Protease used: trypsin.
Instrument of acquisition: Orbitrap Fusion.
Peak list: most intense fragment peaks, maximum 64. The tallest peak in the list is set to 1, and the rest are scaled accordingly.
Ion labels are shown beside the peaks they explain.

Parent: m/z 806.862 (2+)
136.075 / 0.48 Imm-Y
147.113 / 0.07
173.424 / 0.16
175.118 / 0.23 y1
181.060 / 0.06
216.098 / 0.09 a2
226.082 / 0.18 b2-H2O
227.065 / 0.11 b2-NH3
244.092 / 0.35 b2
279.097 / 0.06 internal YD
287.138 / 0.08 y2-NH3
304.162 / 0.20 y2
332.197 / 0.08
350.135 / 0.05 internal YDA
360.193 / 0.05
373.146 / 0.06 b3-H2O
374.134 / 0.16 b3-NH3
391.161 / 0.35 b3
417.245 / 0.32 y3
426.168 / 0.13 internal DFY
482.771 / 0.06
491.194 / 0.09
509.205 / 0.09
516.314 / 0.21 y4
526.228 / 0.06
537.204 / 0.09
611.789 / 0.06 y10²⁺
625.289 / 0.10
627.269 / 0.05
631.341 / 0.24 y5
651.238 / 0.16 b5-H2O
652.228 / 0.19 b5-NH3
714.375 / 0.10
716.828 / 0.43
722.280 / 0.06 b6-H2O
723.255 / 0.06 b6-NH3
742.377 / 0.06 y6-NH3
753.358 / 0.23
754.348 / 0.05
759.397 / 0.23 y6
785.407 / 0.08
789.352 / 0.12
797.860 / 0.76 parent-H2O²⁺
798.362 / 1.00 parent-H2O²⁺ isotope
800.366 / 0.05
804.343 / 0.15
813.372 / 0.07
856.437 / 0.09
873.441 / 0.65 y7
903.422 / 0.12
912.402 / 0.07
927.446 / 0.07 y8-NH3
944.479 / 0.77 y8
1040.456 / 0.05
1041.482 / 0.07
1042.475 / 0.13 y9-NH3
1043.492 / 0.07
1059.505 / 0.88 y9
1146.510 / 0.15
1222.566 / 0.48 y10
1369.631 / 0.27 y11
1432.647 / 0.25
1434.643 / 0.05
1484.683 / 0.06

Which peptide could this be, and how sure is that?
{"QDFYDANQDVIER": "almost certain"}